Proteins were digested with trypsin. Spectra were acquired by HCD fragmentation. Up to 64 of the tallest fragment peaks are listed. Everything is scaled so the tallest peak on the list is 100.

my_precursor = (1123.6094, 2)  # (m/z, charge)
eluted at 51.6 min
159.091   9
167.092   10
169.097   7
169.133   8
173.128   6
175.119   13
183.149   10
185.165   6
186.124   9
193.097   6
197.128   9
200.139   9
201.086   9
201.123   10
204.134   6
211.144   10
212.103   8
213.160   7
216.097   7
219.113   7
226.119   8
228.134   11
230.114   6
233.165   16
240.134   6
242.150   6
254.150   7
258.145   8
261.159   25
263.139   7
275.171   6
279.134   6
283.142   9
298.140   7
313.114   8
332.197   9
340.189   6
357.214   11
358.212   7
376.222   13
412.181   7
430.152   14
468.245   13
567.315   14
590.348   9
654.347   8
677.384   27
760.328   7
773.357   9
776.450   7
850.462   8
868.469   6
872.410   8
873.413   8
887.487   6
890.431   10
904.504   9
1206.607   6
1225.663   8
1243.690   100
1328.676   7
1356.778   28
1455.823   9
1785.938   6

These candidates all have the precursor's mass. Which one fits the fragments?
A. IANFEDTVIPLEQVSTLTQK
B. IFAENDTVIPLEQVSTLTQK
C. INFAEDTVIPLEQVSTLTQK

B
How many b and y ions match? 10 for A, 13 for B and 11 for C.

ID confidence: 90%
Ion assignments:
173.128 → int(TV-CO)
183.149 → int(IP-CO)
185.165 → int(VI-CO)
200.139 → int(QV-CO)
201.086 → int(AE)
201.123 → int(TV)
211.144 → int(IP)
212.103 → int(TQ-H2O)
213.160 → int(VI)
219.113 → int(FA)
228.134 → int(QV)
230.114 → int(TQ)
233.165 → a2
258.145 → y2-NH3
261.159 → b2
275.171 → y2
332.197 → b3
340.189 → int(PLE)
358.212 → y3-H2O
376.222 → y3
468.245 → int(PLEQ)
567.315 → int(PLEQV)
590.348 → y5
654.347 → int(PLEQVS)
677.384 → y6
773.357 → b7-H2O
776.450 → y7
872.410 → b8-H2O
873.413 → b8-NH3
887.487 → y8-NH3
890.431 → b8
904.504 → y8
1225.663 → y11-H2O
1243.690 → y11
1356.778 → y12
1455.823 → y13
1785.938 → y16